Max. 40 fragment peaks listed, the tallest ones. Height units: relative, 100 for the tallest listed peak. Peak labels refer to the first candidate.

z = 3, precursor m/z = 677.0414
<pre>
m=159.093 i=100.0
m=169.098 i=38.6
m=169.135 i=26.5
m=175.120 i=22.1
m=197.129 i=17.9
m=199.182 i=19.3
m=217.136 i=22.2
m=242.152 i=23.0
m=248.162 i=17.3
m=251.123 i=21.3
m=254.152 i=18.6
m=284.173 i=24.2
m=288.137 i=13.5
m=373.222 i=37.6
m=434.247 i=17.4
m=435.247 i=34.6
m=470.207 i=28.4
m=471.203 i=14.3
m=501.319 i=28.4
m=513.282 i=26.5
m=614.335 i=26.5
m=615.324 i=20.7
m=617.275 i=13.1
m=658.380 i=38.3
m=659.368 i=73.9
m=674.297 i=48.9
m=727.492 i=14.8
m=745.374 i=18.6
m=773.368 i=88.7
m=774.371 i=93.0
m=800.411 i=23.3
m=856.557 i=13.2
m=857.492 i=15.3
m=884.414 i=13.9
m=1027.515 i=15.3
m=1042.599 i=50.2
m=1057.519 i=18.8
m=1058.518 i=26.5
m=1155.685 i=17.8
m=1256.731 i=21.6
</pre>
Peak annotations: 175.12 = y1 | 373.22 = y3 | 501.32 = y4 | 727.49 = y6 | 1042.60 = y9 | 1155.69 = y10 | 1256.73 = y11 | 169.10 = b2
Likeliest peptide: APFSAEGLTLGEELIKPTR
How sure: 0.90
Calculated mass: 2028.0892 Da
Precursor mass error: +6.5 ppm
Explained intensity: 19%
Cleavages seen: 8 of 18
Protein match: Trifunctional purine biosynthetic protein adenosine-3 (A0A8R1WJ54)
Residues: 1009-1027
Protein's organism: Bombyx mori

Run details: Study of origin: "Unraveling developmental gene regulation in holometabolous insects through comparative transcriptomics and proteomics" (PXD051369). This one is from Bombyx mori. Experimental condition: material: whole animal; time: egg, freshly laid (white); stage: egg. The proteins were cleaved with trypsin. For these measurements the instrument was Orbitrap Exploris 480 and fragmentation was done by HCD.